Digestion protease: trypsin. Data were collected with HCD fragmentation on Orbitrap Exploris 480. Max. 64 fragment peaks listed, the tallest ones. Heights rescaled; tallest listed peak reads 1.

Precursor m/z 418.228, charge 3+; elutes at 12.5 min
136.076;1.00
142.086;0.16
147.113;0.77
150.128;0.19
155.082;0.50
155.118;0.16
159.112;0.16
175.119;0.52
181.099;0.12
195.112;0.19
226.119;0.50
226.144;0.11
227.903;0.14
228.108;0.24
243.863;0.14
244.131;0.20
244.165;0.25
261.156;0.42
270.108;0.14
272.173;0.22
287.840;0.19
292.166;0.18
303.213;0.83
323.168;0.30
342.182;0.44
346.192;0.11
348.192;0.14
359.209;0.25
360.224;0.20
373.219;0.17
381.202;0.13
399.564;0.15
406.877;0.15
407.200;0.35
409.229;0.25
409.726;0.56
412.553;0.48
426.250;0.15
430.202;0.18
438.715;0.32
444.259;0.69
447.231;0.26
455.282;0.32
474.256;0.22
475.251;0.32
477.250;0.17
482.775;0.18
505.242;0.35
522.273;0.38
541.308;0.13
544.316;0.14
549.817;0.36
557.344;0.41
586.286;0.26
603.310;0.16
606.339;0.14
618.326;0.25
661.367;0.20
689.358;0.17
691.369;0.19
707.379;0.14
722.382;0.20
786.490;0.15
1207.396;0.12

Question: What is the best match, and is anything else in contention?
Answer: (+26)-KGFYKQDVNK - probable

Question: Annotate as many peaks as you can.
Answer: 136.076: imm Y, 147.113: y1, 155.118: b1, 195.112: b2-NH3, 244.131: y2-NH3, 261.156: y2, 342.182: b3-NH3, 359.209: b3, 360.224: y3, 381.202: b6-NH3^2, 412.553: prec-NH3^3, 438.715: b7-NH3^2, 447.231: b7^2, 475.251: y4, 505.242: b4-NH3, 522.273: b4, 586.286: y5-NH3, 603.310: y5

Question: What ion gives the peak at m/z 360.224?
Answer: The peak at m/z 360.224 is y3: the last 3 residues (VNK), charge 1+.

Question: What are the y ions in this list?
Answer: y1, y2, y3, y4 and y5.

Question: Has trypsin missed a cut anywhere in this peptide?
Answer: Count: 2. Location: after K1 and K5.

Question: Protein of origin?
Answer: Mitogen-activated protein kinase 13 (MAPK13, O15264), residues 7 to 16.